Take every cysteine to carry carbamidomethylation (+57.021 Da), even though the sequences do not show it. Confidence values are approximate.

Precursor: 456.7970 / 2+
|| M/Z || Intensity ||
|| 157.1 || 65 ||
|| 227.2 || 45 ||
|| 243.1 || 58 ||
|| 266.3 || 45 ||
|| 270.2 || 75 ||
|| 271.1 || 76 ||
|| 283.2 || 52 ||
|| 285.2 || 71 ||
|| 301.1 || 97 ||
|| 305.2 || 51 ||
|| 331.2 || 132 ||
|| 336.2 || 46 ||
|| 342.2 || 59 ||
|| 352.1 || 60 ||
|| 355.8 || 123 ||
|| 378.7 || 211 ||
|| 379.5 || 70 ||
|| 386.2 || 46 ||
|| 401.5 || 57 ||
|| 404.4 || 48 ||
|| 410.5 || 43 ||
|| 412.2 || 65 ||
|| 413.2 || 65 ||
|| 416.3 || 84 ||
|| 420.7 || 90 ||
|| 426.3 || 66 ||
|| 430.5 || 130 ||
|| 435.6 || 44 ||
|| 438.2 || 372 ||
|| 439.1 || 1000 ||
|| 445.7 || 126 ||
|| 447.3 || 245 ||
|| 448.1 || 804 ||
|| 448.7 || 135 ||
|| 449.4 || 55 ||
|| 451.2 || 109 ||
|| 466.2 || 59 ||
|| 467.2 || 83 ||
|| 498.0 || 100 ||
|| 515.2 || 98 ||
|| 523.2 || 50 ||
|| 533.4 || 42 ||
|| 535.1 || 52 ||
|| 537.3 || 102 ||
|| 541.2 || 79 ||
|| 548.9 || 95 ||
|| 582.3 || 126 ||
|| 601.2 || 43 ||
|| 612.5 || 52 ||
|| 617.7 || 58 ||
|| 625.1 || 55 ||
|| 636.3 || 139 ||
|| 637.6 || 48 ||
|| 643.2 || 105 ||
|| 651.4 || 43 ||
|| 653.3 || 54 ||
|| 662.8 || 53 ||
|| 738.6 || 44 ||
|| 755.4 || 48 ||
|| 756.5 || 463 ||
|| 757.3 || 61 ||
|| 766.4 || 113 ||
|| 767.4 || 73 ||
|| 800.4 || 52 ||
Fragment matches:
331.2  y3 +AIK
430.5  y4 +V
643.2  y6 +NV
756.5  y7 +L
378.7  y7^2+
157.1  b2 +GV
270.2  b3 +L
582.3  b6 +NVV
653.3  b7 +A
766.4  b8 +I
243.1  y2-17
466.2  b5-17
636.3  b7-17
448.1  prec-18^2+
757.3  y7 isotope
Likeliest peptide: GVLNVVAIK
Estimated confidence: 0.99
PTMs: none
Precursor error: -1.0 ppm
Cleavages seen: 6 of 8
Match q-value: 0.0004
Protein: Uncharacterized protein (KP509_03G036700, A0A8T2UYU1)
Location: 329-337
Species: Ceratopteris richardii
Neutral mass: 911.579 Da

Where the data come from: The sample analysed here came from Ceratopteris richardii. Conditions of this sample: run type: fraction series; material: frond extract; extract: native extract, size exclusion chromatography. Proteolysis was carried out with trypsin. Instrument = Orbitrap Fusion. MS2 resolution: low (0.5 m/z tolerance).